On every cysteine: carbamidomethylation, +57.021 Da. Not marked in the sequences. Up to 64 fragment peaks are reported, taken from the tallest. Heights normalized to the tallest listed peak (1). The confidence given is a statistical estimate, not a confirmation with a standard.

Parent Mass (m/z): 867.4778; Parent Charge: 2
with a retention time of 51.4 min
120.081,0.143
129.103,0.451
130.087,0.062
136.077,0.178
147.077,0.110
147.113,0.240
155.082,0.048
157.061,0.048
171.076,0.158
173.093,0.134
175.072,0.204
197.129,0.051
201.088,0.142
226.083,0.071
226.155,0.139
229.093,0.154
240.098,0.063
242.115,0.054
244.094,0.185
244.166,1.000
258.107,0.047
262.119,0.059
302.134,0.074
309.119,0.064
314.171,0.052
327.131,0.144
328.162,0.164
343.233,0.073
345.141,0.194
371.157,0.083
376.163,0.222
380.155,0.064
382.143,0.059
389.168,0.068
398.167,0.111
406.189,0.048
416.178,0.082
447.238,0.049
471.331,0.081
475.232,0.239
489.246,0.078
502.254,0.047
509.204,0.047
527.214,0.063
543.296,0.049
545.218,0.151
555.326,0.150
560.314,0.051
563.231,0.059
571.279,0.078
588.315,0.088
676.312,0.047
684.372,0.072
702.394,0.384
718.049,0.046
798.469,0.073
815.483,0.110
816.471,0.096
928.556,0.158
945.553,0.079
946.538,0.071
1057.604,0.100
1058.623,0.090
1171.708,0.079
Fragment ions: {"147.113": "y(1)", "244.166": "y(2)", "343.233": "y(3)", "471.331": "y(4)", "798.469": "y(7)", "945.553": "y(8)", "1058.623": "y(9)", "1171.708": "y(10)", "175.072": "b(2)", "563.231": "b(6)", "676.312": "b(7)", "129.103": "y(1)-H2O", "130.087": "y(1)-NH3", "226.155": "y(2)-H2O", "157.061": "b(2)-H2O", "244.094": "b(3)-H2O", "345.141": "b(4)-H2O", "416.178": "b(5)-H2O", "545.218": "b(6)-H2O", "147.077": "a(2)", "302.134": "int. TAE", "314.171": "int. AEL", "328.162": "int. NNV", "376.163": "int. FNN", "389.168": "int. STAE", "475.232": "int. FNNV", "489.246": "int. IFNN", "120.081": "immonium F"}
Call: SSSTAELIFNNVKVPK
Confidence in the match: 99%
Molecular formula: C77H128N20O25 | Neutral mass: 1732.941 Da

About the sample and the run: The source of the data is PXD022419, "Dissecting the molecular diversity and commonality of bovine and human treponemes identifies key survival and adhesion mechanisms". Experimental condition: material: cell pellet. enzyme=trypsin. MS/MS acquired on Q Exactive.